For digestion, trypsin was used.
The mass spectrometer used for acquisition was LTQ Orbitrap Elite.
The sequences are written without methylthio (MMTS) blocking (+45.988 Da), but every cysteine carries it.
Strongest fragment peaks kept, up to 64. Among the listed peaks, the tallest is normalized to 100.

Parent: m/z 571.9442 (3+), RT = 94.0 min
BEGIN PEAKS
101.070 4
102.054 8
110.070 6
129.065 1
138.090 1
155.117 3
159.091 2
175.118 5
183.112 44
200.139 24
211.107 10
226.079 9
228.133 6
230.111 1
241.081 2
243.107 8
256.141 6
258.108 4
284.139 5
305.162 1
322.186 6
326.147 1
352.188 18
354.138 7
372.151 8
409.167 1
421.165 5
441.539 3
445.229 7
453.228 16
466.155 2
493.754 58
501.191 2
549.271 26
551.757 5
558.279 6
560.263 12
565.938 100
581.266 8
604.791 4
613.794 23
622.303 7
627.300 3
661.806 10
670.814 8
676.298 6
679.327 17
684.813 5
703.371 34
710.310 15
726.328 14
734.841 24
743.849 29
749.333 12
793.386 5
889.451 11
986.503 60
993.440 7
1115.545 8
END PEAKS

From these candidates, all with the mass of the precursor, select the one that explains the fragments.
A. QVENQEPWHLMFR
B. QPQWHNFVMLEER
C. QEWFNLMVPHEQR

Best fit: A
b and y ions with a match: 16 for A, 2 for B and 3 for C.

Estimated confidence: 0.99
Annotated peaks:
- y1+, 175.118
- y2+, 322.186
- y3+, 453.228
- y5+, 703.371
- y5++, 352.188
- y6+, 889.451
- y6++, 445.229
- y7+, 986.503
- y7++, 493.754
- y8+, 1115.545
- y8++, 558.279
- y9++, 622.303
- y10++, 679.327
- y11++, 743.849
- y12++, 793.386
- b2+, 228.133
- y2-NH3+, 305.162
- y8-H2O++, 549.271
- y9-NH3++, 613.794
- y10-NH3++, 670.814
- y11-H2O++, 734.841
- b2-NH3+, 211.107
- b5-H2O+, 581.266
- b6-H2O+, 710.310
- b8-H2O+, 993.440
- a1+, 101.070
- a2+, 200.139
- precursor-H2O+++, 565.938
- int. QE-CO, 230.111
- int. NQ, 243.107
- int. QE, 258.108
- int. PW, 284.139
- int. ENQ-H2O, 354.138
- int. ENQ, 372.151
- int. ENQE, 501.191
- E immonium, 102.054
- H immonium, 110.070
- W immonium, 159.091